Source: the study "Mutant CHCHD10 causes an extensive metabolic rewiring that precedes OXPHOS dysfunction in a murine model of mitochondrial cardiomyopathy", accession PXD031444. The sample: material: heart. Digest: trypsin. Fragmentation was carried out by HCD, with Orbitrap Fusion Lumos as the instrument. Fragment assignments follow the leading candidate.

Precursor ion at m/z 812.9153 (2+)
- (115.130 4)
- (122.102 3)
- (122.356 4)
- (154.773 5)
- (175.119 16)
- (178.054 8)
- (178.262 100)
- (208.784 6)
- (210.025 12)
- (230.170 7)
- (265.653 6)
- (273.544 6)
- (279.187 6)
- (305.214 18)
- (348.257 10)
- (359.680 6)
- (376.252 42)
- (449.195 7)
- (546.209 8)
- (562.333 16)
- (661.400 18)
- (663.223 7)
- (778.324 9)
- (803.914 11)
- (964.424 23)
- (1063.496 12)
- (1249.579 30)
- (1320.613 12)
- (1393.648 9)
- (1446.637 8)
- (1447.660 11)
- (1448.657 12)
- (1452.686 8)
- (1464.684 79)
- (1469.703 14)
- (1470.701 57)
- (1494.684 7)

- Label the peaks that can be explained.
  175.12 [y1], 449.20 [y3], 778.32 [y6], 964.42 [y8], 1063.50 [y9], 1249.58 [y10], 376.25 [b1], 562.33 [b2], 661.40 [b3], 546.21 [y4-NH3], 348.26 [a1], 803.91 [precursor-H2O^2+], 305.21 [tag ion]

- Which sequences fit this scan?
  [TMTpro]-AWVSVTNNC[Carbamidomethyl]NR, probability 99%

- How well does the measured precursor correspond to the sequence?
  Theoretical m/z = 812.9129, thus error = +3.0 ppm.

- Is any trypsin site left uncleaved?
  No site was missed.